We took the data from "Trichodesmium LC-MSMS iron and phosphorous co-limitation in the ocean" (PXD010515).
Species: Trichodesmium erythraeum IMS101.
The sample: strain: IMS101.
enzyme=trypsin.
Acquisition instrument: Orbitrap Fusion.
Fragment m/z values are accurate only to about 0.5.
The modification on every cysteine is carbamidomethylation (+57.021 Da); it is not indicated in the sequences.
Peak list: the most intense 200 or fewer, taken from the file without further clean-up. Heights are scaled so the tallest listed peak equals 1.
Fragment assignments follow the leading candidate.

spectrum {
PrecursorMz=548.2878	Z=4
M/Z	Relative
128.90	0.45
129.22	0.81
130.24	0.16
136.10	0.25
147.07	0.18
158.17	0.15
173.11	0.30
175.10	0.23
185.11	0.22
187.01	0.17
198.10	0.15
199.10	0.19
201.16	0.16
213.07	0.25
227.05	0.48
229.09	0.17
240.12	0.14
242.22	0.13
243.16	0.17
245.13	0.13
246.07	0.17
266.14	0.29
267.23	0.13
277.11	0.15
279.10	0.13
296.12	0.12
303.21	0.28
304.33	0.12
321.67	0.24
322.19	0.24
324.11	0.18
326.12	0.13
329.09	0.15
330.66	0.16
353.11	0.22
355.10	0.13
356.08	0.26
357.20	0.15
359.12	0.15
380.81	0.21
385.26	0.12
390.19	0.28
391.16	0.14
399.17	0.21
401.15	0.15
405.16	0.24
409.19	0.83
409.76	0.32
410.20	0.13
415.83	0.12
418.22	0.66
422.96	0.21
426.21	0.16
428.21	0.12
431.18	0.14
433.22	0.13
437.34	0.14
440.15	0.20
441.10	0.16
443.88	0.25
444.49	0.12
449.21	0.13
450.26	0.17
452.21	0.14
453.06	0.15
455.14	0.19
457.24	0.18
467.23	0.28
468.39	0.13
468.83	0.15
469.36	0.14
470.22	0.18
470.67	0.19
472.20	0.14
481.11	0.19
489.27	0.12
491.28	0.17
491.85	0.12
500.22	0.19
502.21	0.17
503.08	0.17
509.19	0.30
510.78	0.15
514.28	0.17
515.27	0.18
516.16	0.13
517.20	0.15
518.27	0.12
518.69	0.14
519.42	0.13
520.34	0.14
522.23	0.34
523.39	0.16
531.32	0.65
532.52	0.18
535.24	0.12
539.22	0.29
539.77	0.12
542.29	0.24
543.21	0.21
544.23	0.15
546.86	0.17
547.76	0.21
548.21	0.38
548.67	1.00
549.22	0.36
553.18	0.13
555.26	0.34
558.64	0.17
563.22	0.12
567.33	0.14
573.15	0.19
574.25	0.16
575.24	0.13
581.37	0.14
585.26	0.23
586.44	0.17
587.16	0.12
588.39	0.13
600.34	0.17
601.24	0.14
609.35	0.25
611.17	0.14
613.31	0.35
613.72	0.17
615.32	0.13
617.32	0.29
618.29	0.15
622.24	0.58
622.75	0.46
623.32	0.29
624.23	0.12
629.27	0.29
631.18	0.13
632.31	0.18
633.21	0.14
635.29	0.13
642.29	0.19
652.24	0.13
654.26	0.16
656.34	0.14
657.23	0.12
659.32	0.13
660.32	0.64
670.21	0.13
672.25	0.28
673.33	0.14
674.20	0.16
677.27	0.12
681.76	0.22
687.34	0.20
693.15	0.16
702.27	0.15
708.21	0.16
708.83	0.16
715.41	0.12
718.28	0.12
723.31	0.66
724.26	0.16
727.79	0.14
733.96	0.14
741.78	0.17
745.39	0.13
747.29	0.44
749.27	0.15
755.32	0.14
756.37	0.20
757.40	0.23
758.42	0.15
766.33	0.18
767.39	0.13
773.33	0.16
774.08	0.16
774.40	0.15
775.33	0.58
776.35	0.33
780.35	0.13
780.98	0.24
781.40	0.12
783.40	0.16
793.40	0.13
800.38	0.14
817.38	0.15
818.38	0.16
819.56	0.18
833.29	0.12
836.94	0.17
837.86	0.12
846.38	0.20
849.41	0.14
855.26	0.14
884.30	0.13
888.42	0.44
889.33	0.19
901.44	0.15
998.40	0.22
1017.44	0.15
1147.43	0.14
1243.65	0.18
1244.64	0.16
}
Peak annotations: 147.07 y1; 303.21 y2; 418.22 y3; 531.32 y4; 266.14 y4++; 660.32 y5; 775.33 y6; 888.42 y7; 1017.44 y8; 509.19 y8++; 1243.65 y10; 622.24 y10++; 780.35 y13++; 836.94 y14++; 901.44 y15++; 242.22 b2; 500.22 b4-H2O; 613.31 b5-H2O or y10-H2O++; 776.35 y6 iso1; 889.33 y7 iso1; 1244.64 y10 iso1
Best hit: LKM[Oxidation]EITSKPEELDEIDRK
Confidence: 99%
Alternatives: none found
Modifications: oxidation on M3; Measured neutral mass: 2189.122 Da; Order not shown by the fragments: L1-K2, T6-K8, P9-E10